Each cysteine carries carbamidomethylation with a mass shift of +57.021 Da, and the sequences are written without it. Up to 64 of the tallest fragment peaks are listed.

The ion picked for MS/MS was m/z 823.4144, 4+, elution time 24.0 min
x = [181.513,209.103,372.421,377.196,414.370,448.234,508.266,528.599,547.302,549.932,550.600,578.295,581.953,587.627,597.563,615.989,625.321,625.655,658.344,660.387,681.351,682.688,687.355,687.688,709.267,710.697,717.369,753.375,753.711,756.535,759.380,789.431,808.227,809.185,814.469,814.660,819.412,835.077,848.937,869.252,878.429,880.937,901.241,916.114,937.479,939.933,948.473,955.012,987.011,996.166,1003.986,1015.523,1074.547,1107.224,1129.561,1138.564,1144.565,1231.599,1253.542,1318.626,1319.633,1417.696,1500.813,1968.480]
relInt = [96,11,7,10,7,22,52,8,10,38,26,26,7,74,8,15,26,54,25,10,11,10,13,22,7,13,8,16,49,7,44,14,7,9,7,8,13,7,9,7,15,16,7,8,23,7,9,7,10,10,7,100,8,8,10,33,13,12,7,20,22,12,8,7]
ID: HAVEQGFIRPM[Oxidation]HNNLIVSSEPEELVAAMR
Certainty: highly likely, 90%
Alternative assignments: -
Modifications: oxidation on M11
Chemical formula: C142H228N42O44S2
Calculated monoisotopic mass: 3289.6336 Da
Error: -1.6 ppm
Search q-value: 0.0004
Source protein: Cytokinin riboside 5'-monophosphate phosphoribohydrolase (CHLRE_07g340900v5, A0A2K3DKQ2)
Species: Chlamydomonas reinhardtii
Labelled peaks: 209.103 (b(2)), 377.196 (y(3)), 448.234 (y(4)), 508.266 (y(9)++), 547.302 (y(5)), 549.932 (b(14)+++), 587.627 (b(15)+++), 625.321 (b(16)+++), 625.655 (b(16)+++ isotope), 658.344 (b(17)+++), 660.387 (y(6)), 687.355 (b(18)+++), 687.688 (b(18)+++ isotope), 759.380 (b(20)+++), 789.431 (y(7)), 880.937 (b(15)++), 937.479 (b(16)++), 948.473 (b(25)+++), 987.011 (b(17)++), 1015.523 (y(9)), 1129.561 (b(20)-H2O++), 1138.564 (b(20)++), 1144.565 (y(10)), 1231.599 (y(11)), 1318.626 (y(12)), 1319.633 (y(12) isotope), 1417.696 (y(13))

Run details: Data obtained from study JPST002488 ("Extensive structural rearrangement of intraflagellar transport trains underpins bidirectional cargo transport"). The specimen is from Chlamydomonas reinhardtii. Experimental condition: strain: CC-4422 (dhc1b-3, mt+); genotype: dhc1b-3 temperature-sensitive dynein-2 heavy chain mutant; material: cilia; treatment: 34 °C for 10 hours, in situ DSSO cross-linking; medium: Tris-acetate-phosphate (TAP); extract: DSSO cross-linked peptides, size exclusion chromatography fraction; fraction: SEC A4. The enzyme used for digestion was trypsin. Acquisition instrument: Orbitrap Eclipse.